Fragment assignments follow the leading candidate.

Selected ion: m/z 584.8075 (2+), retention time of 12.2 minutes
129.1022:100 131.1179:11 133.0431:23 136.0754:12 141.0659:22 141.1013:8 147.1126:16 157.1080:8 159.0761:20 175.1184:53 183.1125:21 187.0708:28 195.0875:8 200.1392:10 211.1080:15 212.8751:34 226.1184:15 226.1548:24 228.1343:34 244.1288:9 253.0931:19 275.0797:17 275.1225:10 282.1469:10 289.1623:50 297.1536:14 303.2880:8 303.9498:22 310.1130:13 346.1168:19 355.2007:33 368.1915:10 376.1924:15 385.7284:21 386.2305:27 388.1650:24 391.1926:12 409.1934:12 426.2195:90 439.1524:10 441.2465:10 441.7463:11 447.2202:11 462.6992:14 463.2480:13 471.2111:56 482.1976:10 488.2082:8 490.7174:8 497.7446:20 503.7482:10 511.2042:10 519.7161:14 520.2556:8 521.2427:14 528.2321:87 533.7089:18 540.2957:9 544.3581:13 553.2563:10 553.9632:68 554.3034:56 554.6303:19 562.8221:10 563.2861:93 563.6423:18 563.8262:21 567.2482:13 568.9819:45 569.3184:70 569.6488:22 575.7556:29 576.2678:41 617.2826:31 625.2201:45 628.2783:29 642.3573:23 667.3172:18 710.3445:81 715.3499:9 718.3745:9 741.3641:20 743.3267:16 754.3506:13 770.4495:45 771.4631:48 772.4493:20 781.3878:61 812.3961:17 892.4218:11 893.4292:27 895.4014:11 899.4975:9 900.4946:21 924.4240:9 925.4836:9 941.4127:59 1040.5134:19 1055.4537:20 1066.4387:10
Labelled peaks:
175.1184 → y1 +R
376.1924 → y3 +NS
628.2783 → y5 +HD
741.3641 → y6 +I
812.3961 → y7 +A
925.4836 → y8 +L
463.2480 → y8 2+
1040.5134 → y9 +D
244.1288 → b2 +KD
497.7446 → b9 2+
157.1080 → y1-H2O
226.1184 → b2-H2O
Rank 1: KDLAIHDNSR (90%)
Chemical formula: C48H81N17O17 | Precursor mass error: +0.7 ppm | Explained intensity: 9% | Cleavages seen: 7 of 9 | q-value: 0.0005 | From protein: Protein unc-45 homolog B (UNC45B, Q8IWX7) | Residues: 310-319 | Organism: Homo sapiens | Residues the ladder does not order: H6-D7, N8-S9
Another precursor seems to contribute: LNC[Carbamidomethyl]AFHHNR (2+, m/z 584.78): b2 228.1343, y2 289.1623, b3 388.1650, y3 426.2195, y5 710.3445, b6 743.3267, y6 781.3878, y7 941.4127, y8 1055.4537

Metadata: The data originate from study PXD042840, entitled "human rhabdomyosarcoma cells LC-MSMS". Organism of origin: Homo sapiens. Sample conditions: strain: RD cell line; EV-A71 strain H; material: cells; medium: DMEM with 2% FBS; treatment: EV-A71 infection + Pien Tze Huang; dose: 20 µg/mL Pien Tze Huang; MOI 0.01; time: 24 h. Proteolysis: trypsin. Fragment spectra were generated by HCD and measured on Q Exactive HF.